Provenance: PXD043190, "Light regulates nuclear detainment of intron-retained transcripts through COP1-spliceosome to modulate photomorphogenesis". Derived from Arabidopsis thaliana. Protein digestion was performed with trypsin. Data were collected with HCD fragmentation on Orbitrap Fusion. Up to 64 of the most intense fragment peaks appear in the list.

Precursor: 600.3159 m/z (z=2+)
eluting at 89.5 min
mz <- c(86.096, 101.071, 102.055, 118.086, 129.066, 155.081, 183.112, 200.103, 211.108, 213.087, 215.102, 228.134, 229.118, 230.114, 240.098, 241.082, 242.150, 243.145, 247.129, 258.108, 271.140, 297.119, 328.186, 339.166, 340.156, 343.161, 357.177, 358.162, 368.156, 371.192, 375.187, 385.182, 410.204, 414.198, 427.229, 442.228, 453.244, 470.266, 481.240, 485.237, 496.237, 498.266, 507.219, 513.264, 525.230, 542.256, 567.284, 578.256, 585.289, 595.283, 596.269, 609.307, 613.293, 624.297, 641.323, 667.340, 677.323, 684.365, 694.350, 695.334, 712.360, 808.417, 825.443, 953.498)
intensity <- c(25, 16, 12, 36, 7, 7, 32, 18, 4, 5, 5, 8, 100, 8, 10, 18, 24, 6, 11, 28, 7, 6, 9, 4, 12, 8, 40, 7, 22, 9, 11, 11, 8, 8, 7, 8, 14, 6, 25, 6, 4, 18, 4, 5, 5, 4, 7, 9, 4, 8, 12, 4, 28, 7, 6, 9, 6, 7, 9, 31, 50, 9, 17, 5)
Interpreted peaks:
- y1 +V, 118.086
- y2 +E, 247.129
- y3 +Q, 375.187
- b2 +AG, 129.066
- b3 +A, 200.103
- b4 +A, 271.140
- b5 +N, 385.182
- b6 +L, 498.266
- b7 +D, 613.293
- b8 +V, 712.360
- b9 +I, 825.443
- b10 +Q, 953.498
- y2-H2O, 229.118
- y3-H2O, 357.177
- y3-NH3, 358.162
- b5-NH3, 368.156
- b6-NH3, 481.240
- b7-H2O, 595.283
- b7-NH3, 596.269
- b8-H2O, 694.350
- b8-NH3, 695.334
- b9-NH3, 808.417
- a2, 101.071
- a4, 243.145
- a8, 684.365
- internal DV, 215.102
- internal NL, 228.134
- internal QE-CO, 230.114
- internal QE-H2O, 240.098
- internal IQ, 242.150
- internal QE, 258.108
- internal LDV, 328.186
- internal NLD, 343.161
- internal IQE, 371.192
- internal ANLD, 414.198
- internal NLDV, 442.228
- imm L/I, 86.096
- imm E, 102.055
Proposed peptide: AGAANLDVIQEV (almost certain, 99%)
PTMs: none; Molecular formula: C51H86N14O19; Theoretical neutral mass: 1198.6194 Da; Precursor mass error: -1.8 ppm; Intensity explained: 77%; Termini: one end was not made by the enzyme